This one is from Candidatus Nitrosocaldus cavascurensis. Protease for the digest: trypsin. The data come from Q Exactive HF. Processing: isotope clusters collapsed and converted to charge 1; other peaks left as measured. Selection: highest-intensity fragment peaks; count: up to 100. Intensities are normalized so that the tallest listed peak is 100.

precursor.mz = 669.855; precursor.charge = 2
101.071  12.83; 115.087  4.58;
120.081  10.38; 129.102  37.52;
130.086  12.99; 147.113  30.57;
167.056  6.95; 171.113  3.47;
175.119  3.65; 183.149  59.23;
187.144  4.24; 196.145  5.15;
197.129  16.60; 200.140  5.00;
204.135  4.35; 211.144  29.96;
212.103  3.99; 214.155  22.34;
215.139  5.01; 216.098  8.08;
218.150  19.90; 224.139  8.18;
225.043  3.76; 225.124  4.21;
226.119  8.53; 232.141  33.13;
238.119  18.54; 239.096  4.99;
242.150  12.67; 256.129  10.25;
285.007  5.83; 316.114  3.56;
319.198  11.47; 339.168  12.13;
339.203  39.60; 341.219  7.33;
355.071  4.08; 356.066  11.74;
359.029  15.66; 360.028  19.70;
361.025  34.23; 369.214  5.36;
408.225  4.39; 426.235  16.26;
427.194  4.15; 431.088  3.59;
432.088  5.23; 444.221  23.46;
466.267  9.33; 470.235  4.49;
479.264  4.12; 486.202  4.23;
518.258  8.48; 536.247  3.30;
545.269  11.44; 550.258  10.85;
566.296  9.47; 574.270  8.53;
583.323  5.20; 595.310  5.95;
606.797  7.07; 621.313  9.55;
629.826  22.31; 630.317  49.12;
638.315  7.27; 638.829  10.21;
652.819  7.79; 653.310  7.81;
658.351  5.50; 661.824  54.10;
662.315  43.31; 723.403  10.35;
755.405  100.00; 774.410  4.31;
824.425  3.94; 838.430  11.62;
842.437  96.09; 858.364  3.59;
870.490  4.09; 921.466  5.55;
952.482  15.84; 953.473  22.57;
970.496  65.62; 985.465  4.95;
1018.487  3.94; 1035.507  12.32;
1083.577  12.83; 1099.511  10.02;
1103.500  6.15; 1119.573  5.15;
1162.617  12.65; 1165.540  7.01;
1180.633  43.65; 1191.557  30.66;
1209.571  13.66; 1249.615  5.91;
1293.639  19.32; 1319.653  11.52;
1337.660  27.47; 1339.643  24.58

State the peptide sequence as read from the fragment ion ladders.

Precursor neutral mass is 1337.695 Da (m/z 669.855, charge state 2+).

Beginning at water plus a proton (19.018), read the y ions from the C-terminus:
y1 175.119: +156.101 = R
y2 232.141: +57.022 = G
y4 444.221: +212.080 = maybe D + P; order not shown
y5 545.269: +101.048 = T
y6 658.351: +113.082 = L/I
y7 755.405: +97.054 = P
y8 842.437: +87.032 = S
y9 970.496: +128.059 = Q
y10 1083.577: +113.081 = L/I
y11 1180.633: +97.056 = P
What is left from the last y ion to MH+: 158.07 = maybe A + S, or G + T; order not shown

b ladder, read from the N-terminal end, beginning with a proton (1.007):
b ion 256.129: +255.122 = a gap, left open
b ion 369.214: +113.085 = L/I

The steps fix [158.07 Da]PLQSPLT[212.080 Da]GR, where a mass stands for residues that they leave open. Read L as L or I.

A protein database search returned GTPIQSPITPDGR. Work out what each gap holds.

158.07 = GT (calculated 158.069)
212.080 = PD (calculated 212.080)
Calculated mass 1337.694 Da; observed 1337.695 Da.

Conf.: secure, 99%
Fragment ions: 101.071 (Imm-Q) | 175.119 (y1) | 232.141 (y2) | 238.119 (b3-18) | 256.129 (b3) | 339.203 (PIQ internal) | 341.219 (a4) | 369.214 (b4) | 426.235 (PIQS internal) | 427.194 (y4-17) | 444.221 (y4) | 479.264 (b5-18) | 545.269 (y5) | 566.296 (b6-18) | 658.351 (y6) | 755.405 (y7) | 824.425 (y8-18) | 842.437 (y8) | 952.482 (y9-18) | 953.473 (y9-17) | 970.496 (y9) | 1083.577 (y10) | 1162.617 (y11-18) | 1180.633 (y11)